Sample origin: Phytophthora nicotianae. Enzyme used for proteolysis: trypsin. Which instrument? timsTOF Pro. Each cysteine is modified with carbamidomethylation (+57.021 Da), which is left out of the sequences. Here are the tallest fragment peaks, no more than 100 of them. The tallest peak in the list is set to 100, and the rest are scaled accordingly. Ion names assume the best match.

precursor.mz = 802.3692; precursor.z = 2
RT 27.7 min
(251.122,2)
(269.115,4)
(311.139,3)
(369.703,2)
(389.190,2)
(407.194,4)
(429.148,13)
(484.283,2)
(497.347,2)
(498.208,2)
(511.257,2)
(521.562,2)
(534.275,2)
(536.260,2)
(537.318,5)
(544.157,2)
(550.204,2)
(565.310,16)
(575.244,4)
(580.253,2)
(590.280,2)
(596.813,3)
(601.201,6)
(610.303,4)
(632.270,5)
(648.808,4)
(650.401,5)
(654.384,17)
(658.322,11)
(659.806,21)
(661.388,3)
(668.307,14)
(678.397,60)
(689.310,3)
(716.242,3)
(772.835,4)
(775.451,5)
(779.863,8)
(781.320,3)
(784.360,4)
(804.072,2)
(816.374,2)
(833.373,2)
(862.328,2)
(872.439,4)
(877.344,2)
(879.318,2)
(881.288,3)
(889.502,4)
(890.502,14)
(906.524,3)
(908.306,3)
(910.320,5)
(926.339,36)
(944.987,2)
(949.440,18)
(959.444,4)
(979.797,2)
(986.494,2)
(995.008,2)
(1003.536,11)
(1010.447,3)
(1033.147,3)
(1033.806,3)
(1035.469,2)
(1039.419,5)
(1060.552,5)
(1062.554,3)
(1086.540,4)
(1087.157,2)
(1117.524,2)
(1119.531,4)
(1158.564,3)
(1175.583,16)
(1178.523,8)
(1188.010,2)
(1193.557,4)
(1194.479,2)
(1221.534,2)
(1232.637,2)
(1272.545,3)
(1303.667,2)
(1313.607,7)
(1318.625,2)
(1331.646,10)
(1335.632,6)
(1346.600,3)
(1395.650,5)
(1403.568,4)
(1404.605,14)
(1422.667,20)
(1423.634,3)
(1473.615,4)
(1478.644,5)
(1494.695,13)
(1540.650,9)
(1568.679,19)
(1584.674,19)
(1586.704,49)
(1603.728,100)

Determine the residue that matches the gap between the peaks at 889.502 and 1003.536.
The gap equals 114.034 and corresponds to asparagine (N), which has a residue mass of 114.043.

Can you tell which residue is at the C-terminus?
Tyrosine (Y)

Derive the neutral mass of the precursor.
Subtract 1.00728 from the m/z and multiply the result by 2: 1602.724 Da.

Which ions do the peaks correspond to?
ion	m/z
y2	269.115
y3	429.148
y5	601.201
y8	926.339
y9	1039.419
b5	565.310
b6	678.397
b7	775.451
b8	889.502
b9	1003.536
b10	1060.552
b11	1175.583
b12	1335.632
b12++	668.307
b13	1422.667
y8-H2O	908.306
y11-NH3	1272.545
b9-NH3	986.494
b11-NH3	1158.564
b12-NH3++	659.806
a5	537.318
a6	650.401
prec	1603.728

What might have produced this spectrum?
{"SLNLHIPNNGDCSY": "99%"}

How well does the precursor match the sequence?
The theoretical m/z is 802.3621, which gives an error of +8.8 ppm.

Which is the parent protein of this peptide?
Uncharacterized protein (AM587_10011906, A0A0W8E0H7), residues 356 to 369 (shared; other genes: 4).

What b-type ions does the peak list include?
b5, b6, b7, b8, b9, b10, b11, b12 and b13.